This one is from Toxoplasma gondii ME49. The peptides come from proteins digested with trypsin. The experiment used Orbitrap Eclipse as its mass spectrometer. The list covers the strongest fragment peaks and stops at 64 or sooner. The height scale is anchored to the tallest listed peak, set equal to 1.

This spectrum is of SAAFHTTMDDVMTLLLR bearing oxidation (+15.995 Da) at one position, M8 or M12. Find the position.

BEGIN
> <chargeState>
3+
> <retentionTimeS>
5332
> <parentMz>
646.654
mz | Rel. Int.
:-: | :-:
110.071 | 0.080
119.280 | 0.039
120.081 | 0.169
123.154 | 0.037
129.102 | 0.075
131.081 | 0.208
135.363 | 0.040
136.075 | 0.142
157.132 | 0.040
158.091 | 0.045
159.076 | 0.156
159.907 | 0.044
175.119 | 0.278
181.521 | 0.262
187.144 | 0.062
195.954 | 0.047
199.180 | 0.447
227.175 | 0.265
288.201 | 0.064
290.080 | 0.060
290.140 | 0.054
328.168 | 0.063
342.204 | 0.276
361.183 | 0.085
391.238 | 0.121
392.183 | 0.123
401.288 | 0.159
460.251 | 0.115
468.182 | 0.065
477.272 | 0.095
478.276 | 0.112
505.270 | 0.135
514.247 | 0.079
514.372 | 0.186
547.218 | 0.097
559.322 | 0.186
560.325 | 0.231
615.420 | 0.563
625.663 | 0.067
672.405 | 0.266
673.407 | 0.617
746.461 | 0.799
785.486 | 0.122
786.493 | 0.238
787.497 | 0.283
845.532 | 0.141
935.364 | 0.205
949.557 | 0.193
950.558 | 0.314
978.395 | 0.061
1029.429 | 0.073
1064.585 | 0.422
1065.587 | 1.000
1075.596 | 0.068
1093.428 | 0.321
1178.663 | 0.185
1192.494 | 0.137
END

Checked against y(6) at 746.461, y(7) at 845.532 and b(10) at 1093.428: M8 fits, no fit for M12. M8 bears the modification, and the peptide is SAAFHTTM(+15.99)DDVMTLLLR.

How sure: 0.99
Fragment matches:
175.119 → y(1)
288.201 → y(2)
401.288 → y(3)
514.372 → y(4)
615.420 → y(5)
746.461 → y(6)
845.532 → y(7)
1075.596 → y(9)
159.076 → b(2)
514.247 → b(5)
978.395 → b(9)
1093.428 → b(10)
547.218 → b(10)^2+
1192.494 → b(11)
158.091 → y(1)-NH3
1029.429 → b(10)-CH4SO
131.081 → a(2)
110.071 → imm H
120.081 → imm F
Apparently also in the isolation window: ILDYIIVVADR (2+), giving b(2) 227.175, b(3) 342.204, y(3) 361.183, y(4) 460.251, b(4) 505.270, y(5) 559.322, y(6) 672.405, y(7) 785.486